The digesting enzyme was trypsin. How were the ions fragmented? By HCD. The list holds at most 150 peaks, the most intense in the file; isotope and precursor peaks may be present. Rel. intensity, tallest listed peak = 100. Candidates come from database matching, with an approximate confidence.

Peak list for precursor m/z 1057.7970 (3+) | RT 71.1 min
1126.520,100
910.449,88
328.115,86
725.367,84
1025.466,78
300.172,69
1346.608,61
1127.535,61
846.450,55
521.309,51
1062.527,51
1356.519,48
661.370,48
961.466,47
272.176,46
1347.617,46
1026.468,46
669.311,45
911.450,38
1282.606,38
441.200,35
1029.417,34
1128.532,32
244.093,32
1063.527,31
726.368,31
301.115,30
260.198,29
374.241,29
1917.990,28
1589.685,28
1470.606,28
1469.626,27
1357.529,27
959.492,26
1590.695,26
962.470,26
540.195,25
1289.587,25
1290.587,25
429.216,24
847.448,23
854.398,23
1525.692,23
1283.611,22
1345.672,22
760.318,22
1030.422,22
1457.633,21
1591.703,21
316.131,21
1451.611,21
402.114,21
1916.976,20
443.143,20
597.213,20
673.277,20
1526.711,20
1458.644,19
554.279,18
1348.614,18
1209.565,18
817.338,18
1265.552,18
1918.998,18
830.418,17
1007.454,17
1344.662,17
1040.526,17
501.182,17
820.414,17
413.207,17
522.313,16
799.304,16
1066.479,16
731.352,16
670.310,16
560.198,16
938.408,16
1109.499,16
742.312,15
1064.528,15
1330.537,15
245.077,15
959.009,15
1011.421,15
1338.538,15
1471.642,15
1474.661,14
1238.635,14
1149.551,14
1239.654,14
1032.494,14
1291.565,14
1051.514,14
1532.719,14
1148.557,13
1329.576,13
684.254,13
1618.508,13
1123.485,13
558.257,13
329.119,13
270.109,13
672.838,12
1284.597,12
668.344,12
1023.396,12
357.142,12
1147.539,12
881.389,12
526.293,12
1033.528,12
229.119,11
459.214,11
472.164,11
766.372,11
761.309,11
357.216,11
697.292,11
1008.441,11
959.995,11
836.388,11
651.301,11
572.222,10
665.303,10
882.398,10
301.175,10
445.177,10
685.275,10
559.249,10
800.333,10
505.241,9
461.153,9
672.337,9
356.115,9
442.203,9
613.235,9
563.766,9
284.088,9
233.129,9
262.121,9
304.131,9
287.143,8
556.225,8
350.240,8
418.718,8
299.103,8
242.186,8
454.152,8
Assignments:
* 229.119 = internal-DL
* 242.186 = y2-H2O
* 244.093 = internal-DQ
* 245.077 = internal-ED
* 260.198 = y2
* 262.121 = internal-FN
* 270.109 = internal-GPD
* 272.176 = a2
* 300.172 = b2
* 301.115 = internal-DQG
* 301.175 = b2 M+1
* 316.131 = internal-WE
* 328.115 = internal-DPD
* 329.119 = internal-DPD M+1
* 357.142 = internal-DSGP
* 357.216 = y3-NH3
* 374.241 = y3
* 429.216 = b3
* 441.200 = internal-PDDL
* 442.203 = internal-PDDL M+1
* 443.143 = internal-DPDD
* 461.153 = internal-EEDS
* 521.309 = y4
* 522.313 = y4 M+1
* 540.195 = internal-PDPDD
* 554.279 = internal-PDDLL
* 558.257 = b4
* 560.198 = internal-WEED
* 563.766 = y10++
* 661.370 = y6-CH4SO
* 665.303 = y12-NH3++
* 668.344 = y5
* 669.311 = internal-PDDLLD
* 670.310 = internal-PDDLLD M+1
* 673.277 = b5
* 725.367 = y6
* 726.368 = y6 M+1
* 742.312 = b6-H2O
* 760.318 = b6
* 817.338 = b7
* 836.388 = y7-NH3
* 846.450 = y8-CH4SO
* 847.448 = y8-CH4SO M+1
* 910.449 = y8
* 911.450 = y8 M+1
* 1007.454 = y9-H2O
* 1008.441 = y9-NH3
* 1011.421 = b9-H2O
* 1025.466 = y9
* 1026.468 = y9 M+1
* 1029.417 = b9
* 1030.422 = b9 M+1
* 1062.527 = y10-CH4SO
* 1063.527 = y10-CH4SO M+1
* 1064.528 = y10-CH4SO M+2
* 1109.499 = y10-NH3
* 1126.520 = y10
* 1282.606 = y12-CH4SO
* 1283.611 = y12-CH4SO M+1
* 1289.587 = y11
* 1290.587 = y11 M+1
* 1329.576 = y12-NH3
* 1346.608 = y12
* 1347.617 = y12 M+1
* 1348.614 = y12 M+2
* 1356.519 = b12
* 1357.529 = b12 M+1
* 1451.611 = b13-H2O
* 1457.633 = y13-NH3
* 1458.644 = y13-NH3 M+1
* 1469.626 = b13
* 1474.661 = y13
* 1525.692 = y14-CH4SO
* 1589.685 = y14
* 1590.695 = y14 M+1
* 1591.703 = y14 M+2
Putative peptide: LWEEDSGPDPDDLLDQGYTDGQGM[+15.9949]FNLK
ID confidence: 99%
Modified residues: oxidation on M24 | Theoretical neutral mass: 3170.3663 Da | Error: +0.9 ppm | Bond coverage: 21 of 27 | Order taken from the database: L1-W2, P8-D9, P10-D12, G21-Q22, L27-K28